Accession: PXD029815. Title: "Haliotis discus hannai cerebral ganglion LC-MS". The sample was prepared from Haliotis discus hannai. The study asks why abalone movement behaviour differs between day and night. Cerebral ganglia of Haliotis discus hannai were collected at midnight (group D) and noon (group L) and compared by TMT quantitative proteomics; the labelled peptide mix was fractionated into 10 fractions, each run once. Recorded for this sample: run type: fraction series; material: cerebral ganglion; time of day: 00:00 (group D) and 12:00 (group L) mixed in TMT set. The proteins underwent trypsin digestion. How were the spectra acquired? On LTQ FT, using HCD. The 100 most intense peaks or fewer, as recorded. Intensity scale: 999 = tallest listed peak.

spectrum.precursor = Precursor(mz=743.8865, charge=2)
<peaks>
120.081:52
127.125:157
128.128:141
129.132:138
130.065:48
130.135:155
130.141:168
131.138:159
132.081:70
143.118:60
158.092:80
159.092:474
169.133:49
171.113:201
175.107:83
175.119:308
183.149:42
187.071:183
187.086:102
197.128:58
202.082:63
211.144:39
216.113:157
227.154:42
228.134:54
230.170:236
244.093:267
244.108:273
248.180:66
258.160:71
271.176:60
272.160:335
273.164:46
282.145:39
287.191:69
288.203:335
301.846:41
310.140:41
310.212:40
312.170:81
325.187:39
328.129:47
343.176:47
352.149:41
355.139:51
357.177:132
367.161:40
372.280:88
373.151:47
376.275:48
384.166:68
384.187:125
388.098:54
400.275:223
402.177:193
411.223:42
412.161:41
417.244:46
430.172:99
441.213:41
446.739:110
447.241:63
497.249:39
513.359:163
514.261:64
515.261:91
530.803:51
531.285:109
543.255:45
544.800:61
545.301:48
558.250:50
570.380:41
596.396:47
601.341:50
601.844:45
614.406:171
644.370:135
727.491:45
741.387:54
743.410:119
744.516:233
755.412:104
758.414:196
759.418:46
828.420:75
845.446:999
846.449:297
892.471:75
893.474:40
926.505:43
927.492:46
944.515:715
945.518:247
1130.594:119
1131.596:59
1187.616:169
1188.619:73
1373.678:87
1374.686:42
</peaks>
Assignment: IGEGWVSNLNELR
Match confidence: firm, 99%
Calculated monoisotopic mass: 1485.7576 Da
Precursor error: +0.6 ppm
Bonds covered: 12 of 12
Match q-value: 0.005
From protein: Alpha-1,4 glucan phosphorylase (Pyg, A0A4P2VS78)
Location: 509-521
Precursor neutral mass: 1485.758 Da
Labelled peaks: y1 +R 175.12 | y2 +L 288.20 | y3 +E 417.24 | y4 +N 531.29 | y5 +L 644.37 | y6 +N 758.41 | y7 +S 845.45 | y8 +V 944.52 | y9 +W 1130.59 | y10 +G 1187.62 | y12 +GE 1373.68 | b2 +IG 171.11 | b4 +EG 357.18 | b5 +W 543.26 | y1-NH3 158.09 | y2-NH3 271.18 | y4-NH3 514.26 | y6-NH3 741.39 | y7-NH3 828.42 | y8-H2O 926.51 | y8-NH3 927.49 | b3-H2O 282.15 | a2 143.12 | a3 272.16 | a5 515.26 | GE internal 187.07 | SN internal 202.08 | GW-CO internal 216.11 | NL internal 228.13 | NE internal 244.09 | GW internal 244.11 | GWV internal 343.18 | EGW-H2O internal 355.14 | EGW internal 373.15 | GEGW internal 430.17 | imm(W) 159.09 | reporter ion 127.13 | reporter ion 128.13 | reporter ion 129.13 | reporter ion 130.14 | reporter ion 130.14 | reporter ion 131.14 | a3 13C 273.16 | y6 13C 759.42 | y7 13C 846.45 | y8 13C 945.52 | y9 13C 1131.60 | y10 13C 1188.62 | y12 13C 1374.69